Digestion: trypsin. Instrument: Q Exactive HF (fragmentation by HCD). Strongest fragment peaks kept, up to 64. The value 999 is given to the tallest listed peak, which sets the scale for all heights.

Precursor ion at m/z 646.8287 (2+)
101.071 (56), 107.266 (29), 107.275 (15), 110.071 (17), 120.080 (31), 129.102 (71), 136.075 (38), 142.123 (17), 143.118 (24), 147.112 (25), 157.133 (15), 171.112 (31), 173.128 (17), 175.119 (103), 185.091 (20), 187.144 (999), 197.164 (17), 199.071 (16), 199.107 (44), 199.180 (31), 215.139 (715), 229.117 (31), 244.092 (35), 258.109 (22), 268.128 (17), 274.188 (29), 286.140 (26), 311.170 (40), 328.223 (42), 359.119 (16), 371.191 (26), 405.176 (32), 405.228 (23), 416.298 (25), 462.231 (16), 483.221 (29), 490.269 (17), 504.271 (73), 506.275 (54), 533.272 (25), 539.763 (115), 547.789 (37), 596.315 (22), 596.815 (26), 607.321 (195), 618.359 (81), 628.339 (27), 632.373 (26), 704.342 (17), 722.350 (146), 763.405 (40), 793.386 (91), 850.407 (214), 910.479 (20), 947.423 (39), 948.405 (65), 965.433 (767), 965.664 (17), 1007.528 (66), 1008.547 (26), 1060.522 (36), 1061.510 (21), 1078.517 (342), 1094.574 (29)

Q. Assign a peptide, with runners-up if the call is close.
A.
* TLLN[Deamidated]GADTTMVR [99%]

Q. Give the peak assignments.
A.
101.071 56 unknown
107.266 29 unknown
107.275 15 unknown
110.071 17 unknown
120.080 31 unknown
129.102 71 unknown
136.075 38 unknown
142.123 17 unknown
143.118 24 unknown
147.112 25 unknown
157.133 15 unknown
171.112 31 unknown
173.128 17 unknown
175.119 103 y1
185.091 20 unknown
187.144 999 a2
197.164 17 unknown
199.071 16 unknown
199.107 44 unknown
199.180 31 unknown
215.139 715 b2
229.117 31 LN[Deamidated] internal
244.092 35 N[Deamidated]GA internal
258.109 22 unknown
268.128 17 unknown
274.188 29 y2
286.140 26 LN[Deamidated]G internal
311.170 40 unknown
328.223 42 b3
359.119 16 N[Deamidated]GAD internal
371.191 26 unknown
405.176 32 unknown
405.228 23 y3
416.298 25 unknown
462.231 16 unknown
483.221 29 y9 2+
490.269 17 unknown
504.271 73 unknown
506.275 54 y4
533.272 25 unknown
539.763 115 y10 2+
547.789 37 unknown
596.315 22 unknown
596.815 26 unknown
607.321 195 y5
618.359 81 unknown
628.339 27 unknown
632.373 26 unknown
704.342 17 y6-H2O
722.350 146 y6
763.405 40 unknown
793.386 91 y7
850.407 214 y8
910.479 20 unknown
947.423 39 y9-H2O
948.405 65 y9-NH3
965.433 767 y9
965.664 17 unknown
1007.528 66 unknown
1008.547 26 unknown
1060.522 36 unknown
1061.510 21 unknown
1078.517 342 y10
1094.574 29 unknown

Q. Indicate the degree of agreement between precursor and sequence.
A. With a calculated m/z of 646.8294, the error comes to -1.0 ppm.

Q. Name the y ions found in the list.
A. y1, y2, y3, y4, y5, y6, y7, y8, y9 and y10.